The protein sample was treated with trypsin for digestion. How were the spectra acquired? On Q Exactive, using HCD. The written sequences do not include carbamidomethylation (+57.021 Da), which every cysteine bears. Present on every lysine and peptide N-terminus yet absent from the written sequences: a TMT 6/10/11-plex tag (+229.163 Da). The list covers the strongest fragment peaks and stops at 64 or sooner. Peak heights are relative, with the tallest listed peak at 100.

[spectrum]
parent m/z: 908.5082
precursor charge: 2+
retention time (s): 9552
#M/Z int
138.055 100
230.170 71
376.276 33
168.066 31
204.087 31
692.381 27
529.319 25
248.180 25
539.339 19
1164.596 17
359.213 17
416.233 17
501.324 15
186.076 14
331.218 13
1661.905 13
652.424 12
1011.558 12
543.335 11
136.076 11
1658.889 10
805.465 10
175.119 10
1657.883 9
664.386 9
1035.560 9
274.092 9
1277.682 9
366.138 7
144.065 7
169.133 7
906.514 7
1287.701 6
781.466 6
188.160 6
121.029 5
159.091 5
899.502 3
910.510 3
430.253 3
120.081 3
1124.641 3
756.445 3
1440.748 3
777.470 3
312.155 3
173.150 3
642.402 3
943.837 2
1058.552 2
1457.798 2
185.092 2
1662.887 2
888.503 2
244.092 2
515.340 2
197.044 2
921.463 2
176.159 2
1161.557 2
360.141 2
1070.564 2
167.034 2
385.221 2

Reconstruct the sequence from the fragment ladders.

From precursor m/z 908.5082 and charge 2+, the neutral mass comes to 1815.002 Da.

The y series is read from the C-terminus and starts from water plus a proton (19.018):
y1 376.276: +357.258 = K(+229.16)
y2 539.339: +163.063 = Y
y3 652.424: +113.085 = L/I
y4 781.466: +129.042 = E
y5 910.510: +129.044 = E
y6 1011.558: +101.048 = T
y7 1124.641: +113.083 = L/I
y8 1287.701: +163.060 = Y
y10 1457.798: +170.097 = a gap that fits A + V, or G + L/I (order open)
From the final y ion to the full peptide (MH+): 358.21 = E with the terminal +229.16

b ladder (N-terminus first), start = proton (1.007):
b1 359.213: +358.206 = E with the terminal +229.16
b2 416.233: +57.020 = G
b3 529.319: +113.086 = L/I
b4 692.381: +163.062 = Y
b5 805.465: +113.084 = L/I
b6 906.514: +101.049 = T
b7 1035.560: +129.046 = E
b8 1164.596: +129.036 = E
b9 1277.682: +113.086 = L/I
b10 1440.748: +163.066 = Y
End of the b ladder to MH+ - H2O: 357.25 = K(+229.16)

This spectrum was matched to EGLYITEEIYK, which has a computed mass of 1815.007 Da. The steps do not tell L from I, so the letters chosen there are not shown by the ladders.

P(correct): 99%
Assigned peaks:
Y immonium: 136.076
whole tag: 230.170
a1: 331.218
b1: 359.213
int(TEE): 360.141
y1: 376.276
b2: 416.233
a3: 501.324
b3: 529.319
y2: 539.339
y3: 652.424
a4: 664.386
b4: 692.381
a5: 777.470
y4: 781.466
b5: 805.465
b6-H2O: 888.503
prec-H2O^2+: 899.502
b6: 906.514
y5: 910.510
y6: 1011.558
b7: 1035.560
y7: 1124.641
b8: 1164.596
b9: 1277.682
y8: 1287.701
b10: 1440.748
y10: 1457.798